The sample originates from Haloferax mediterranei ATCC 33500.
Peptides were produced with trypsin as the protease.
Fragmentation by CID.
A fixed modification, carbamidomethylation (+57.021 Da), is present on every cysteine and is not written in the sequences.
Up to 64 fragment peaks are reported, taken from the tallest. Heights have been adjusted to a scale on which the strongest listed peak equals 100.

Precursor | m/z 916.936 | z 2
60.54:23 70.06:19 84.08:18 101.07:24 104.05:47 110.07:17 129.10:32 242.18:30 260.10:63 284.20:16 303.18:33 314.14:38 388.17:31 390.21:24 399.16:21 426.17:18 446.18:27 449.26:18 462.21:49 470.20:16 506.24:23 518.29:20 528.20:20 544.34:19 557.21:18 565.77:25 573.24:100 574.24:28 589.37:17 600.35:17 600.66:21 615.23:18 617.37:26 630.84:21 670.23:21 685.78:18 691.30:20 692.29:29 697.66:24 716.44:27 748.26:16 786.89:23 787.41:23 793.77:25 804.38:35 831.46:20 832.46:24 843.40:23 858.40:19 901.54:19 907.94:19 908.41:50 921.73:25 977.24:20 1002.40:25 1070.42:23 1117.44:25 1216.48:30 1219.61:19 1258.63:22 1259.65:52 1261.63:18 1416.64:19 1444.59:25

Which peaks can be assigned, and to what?
84.08 is K-17 immonium; 110.07 is H immonium; 242.18 is b2; 399.16 is y3; 518.29 is b4; 528.20 is y4; 589.37 is a5; 615.23 is y5; 617.37 is b5; 716.44 is b6; 831.46 is b7; 843.40 is b15(2+); 908.41 is precursor-17(2+); 1002.40 is y9; 1216.48 is y11; 1444.59 is y13

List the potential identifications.
KLFEVVDSGGWSEHNE
ID confidence: near certain
Further peaks fit a co-eluting peptide: MQQGQPMIILGEDSQR (2+), giving 260.10 is b2; 303.18 is y2; 390.21 is y3; 573.24 is b5; 691.30 is y6; 804.38 is y7; 1258.63 is y11